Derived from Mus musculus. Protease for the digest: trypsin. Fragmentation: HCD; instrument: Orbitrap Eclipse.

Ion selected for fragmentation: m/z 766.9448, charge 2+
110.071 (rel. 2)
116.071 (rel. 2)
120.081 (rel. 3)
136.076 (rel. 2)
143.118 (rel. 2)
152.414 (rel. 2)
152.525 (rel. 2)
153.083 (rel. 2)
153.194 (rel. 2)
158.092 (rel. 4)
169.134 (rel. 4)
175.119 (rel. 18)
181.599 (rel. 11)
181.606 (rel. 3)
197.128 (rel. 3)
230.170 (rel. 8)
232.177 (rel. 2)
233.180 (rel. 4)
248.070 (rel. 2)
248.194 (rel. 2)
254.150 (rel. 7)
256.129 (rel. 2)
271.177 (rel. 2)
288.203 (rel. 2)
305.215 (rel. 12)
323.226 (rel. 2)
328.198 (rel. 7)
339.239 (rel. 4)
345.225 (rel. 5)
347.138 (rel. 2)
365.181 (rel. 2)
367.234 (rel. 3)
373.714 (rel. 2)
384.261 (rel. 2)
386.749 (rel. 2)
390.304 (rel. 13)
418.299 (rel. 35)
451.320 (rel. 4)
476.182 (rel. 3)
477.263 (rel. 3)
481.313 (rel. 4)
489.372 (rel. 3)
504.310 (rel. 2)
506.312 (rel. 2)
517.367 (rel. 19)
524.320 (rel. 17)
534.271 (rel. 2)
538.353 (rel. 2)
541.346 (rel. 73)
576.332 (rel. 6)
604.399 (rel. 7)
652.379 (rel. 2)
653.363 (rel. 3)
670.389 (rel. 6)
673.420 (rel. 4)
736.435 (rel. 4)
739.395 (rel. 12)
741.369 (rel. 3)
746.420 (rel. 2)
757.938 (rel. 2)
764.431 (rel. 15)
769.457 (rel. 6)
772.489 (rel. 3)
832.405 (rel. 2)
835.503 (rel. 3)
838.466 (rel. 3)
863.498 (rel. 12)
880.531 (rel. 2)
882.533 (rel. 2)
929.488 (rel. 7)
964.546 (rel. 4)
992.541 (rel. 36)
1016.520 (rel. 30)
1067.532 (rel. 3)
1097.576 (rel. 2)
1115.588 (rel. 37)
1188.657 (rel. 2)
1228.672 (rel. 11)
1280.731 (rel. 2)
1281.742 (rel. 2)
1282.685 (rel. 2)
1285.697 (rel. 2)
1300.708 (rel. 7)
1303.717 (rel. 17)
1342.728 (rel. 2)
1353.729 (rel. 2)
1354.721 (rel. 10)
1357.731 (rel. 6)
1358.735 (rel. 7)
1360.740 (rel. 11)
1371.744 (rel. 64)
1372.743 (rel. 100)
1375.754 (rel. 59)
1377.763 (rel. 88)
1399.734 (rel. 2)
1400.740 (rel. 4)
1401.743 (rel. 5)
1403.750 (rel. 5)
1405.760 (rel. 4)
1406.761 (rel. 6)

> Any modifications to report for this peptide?
Yes. Present: a TMTpro tag on the N-terminus and carbamidomethylation on C4.

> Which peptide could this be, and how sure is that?
[TMTpro]-LVSC[Carbamidomethyl]VEPVGLR
ID confidence: confident, 99%
Not ruled out: none in contention

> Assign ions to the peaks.
y1-NH3 = 158.092; y1 = 175.119; PVG internal = 254.150; y5++ = 271.177; y2 = 288.203; intact tag = 305.215; y3-NH3 = 328.198; y3 = 345.225; VSC[Carbamidomethyl] internal = 347.138; PVGL internal = 367.234; a1 = 390.304; b1 = 418.299; SC[Carbamidomethyl]VE internal = 476.182; a2 = 489.372; b2 = 517.367; y5-NH3 = 524.320; y5 = 541.346; b3 = 604.399; y6-H2O = 652.379; y6-NH3 = 653.363; y6 = 670.389; a4 = 736.435; b4-H2O = 746.420; precursor-H2O++ = 757.938; b4 = 764.431; y7 = 769.457; a5 = 835.503; b5 = 863.498; y8 = 929.488; a6 = 964.546; b6 = 992.541; y9 = 1016.520; y10-H2O = 1097.576; y10 = 1115.588; b8 = 1188.657

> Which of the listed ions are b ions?
b1, b2, b3, b4, b5, b6 and b8.